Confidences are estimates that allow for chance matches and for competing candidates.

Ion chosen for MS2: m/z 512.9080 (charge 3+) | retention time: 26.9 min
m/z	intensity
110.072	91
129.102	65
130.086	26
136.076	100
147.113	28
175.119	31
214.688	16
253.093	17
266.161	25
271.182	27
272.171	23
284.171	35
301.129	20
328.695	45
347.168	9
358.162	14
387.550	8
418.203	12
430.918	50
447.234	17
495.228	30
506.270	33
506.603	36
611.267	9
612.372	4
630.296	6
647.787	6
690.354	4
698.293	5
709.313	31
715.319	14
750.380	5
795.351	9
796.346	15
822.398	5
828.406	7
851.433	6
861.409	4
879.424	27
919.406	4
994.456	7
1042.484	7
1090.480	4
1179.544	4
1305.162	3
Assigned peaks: 110.072 imm H | 129.102 y1-H2O | 130.086 y1-NH3 | 136.076 imm Y | 147.113 y1 | 253.093 DH internal | 266.161 y2-H2O | 284.171 y2 | 301.129 HY internal | 358.162 b6²⁺ | 447.234 y3 | 495.228 b4 | 647.787 y10²⁺ | 698.293 b6-NH3 | 709.313 y5 | 715.319 b6 | 822.398 y6 | 828.406 b7 | 879.424 y7 | 1042.484 y8 | 1090.480 b9 | 1179.544 y9
Best candidate: NKDHYGIMMYHK (99%)
Precursor error: +0.5 ppm | Cleavages seen: 9 of 11 | Species: Mus musculus

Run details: The sample derives from Mus musculus. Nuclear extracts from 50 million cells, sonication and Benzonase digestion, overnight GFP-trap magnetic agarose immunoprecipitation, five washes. Recorded for this sample: material: nuclear extract; extract: GFP-trap immunoprecipitate. The sample was digested using trypsin. Fragment spectra were generated by HCD and measured on Q Exactive HF-X.